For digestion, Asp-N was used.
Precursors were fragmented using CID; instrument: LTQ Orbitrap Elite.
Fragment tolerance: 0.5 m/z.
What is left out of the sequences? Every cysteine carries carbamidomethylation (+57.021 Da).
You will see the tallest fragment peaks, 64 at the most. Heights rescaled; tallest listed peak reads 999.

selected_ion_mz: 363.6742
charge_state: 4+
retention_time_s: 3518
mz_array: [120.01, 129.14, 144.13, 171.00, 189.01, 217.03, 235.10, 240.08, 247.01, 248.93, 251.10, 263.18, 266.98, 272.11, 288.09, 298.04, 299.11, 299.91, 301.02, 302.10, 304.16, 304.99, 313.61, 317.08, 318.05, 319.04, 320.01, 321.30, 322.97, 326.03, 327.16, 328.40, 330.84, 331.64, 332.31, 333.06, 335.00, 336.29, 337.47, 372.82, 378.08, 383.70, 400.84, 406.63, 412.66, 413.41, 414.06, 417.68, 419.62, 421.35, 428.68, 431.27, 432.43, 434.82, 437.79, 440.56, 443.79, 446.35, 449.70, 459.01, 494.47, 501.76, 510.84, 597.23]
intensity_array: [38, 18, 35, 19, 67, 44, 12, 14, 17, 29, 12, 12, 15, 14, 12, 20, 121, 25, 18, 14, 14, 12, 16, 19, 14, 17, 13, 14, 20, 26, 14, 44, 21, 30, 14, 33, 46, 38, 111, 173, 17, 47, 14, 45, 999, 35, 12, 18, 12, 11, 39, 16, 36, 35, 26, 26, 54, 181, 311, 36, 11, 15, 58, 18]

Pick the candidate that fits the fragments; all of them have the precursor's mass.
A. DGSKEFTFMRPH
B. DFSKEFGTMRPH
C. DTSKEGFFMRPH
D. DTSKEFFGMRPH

Answer: D
Matched b and y ions: 6 for A, 9 for B, 10 for C and 14 for D.

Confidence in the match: 99%
What each peak is: 120.01: imm(F), 189.01: a(2), 217.03: b(2), 299.11: y(5)^2+, 372.82: y(6)^2+, 412.66: y(10)^3+, 446.35: y(7)^2+ or y(11)^3+, 510.84: y(8)^2+